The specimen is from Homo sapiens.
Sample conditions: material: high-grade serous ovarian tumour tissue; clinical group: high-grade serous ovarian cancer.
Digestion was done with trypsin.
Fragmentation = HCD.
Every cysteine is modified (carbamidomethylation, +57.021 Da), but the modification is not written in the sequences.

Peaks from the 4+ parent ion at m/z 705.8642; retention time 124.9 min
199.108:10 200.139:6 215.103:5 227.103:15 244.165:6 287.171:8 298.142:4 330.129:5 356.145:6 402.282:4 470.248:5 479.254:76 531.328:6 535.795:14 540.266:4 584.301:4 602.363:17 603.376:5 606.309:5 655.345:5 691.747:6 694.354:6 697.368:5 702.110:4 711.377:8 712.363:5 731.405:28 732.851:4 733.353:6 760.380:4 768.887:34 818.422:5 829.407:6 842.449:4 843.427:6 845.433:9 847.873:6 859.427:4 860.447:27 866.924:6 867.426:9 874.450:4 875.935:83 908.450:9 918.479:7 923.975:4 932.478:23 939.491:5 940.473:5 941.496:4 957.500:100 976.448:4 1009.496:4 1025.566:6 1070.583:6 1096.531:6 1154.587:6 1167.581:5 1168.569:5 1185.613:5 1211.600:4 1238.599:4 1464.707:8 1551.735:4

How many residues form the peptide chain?
The peptide is 26 residues long.

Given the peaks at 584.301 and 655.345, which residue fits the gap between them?
Gap: 71.044 | Match: alanine (A) | Residue mass: 71.037

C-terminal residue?
The residue is lysine (K).

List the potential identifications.
KASPEAASTPRDPIDVDLPEEAERVK
How sure: secure
Lower-ranked matches: none

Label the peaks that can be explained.
m/z 199.108: internal TP
m/z 200.139: b2
m/z 215.103: internal DV
m/z 227.103: internal PE
m/z 287.171: b3
m/z 298.142: internal PEA
m/z 330.129: internal DVD
m/z 356.145: internal PEE
m/z 402.282: y3
m/z 470.248: y8-H2O++
m/z 479.254: y8++
m/z 531.328: y4
m/z 535.795: y9++
m/z 540.266: internal PIDVD
m/z 584.301: b6
m/z 602.363: y5
m/z 606.309: b12++
m/z 655.345: b7
m/z 694.354: internal PRDPID
m/z 711.377: b14++
m/z 731.405: y6
m/z 760.380: b15-NH3++
m/z 768.887: b15++
m/z 818.422: b16++
m/z 843.427: b9
m/z 845.433: y23+++
m/z 860.447: y7
m/z 866.924: b17-H2O++
m/z 867.426: b17-NH3++
m/z 874.450: y24+++
m/z 875.935: b17++
m/z 932.478: b18++
m/z 939.491: y8-H2O
m/z 940.473: b10
m/z 957.500: y8
m/z 1070.583: y9
m/z 1154.587: y21++
m/z 1185.613: y10
m/z 1211.600: b12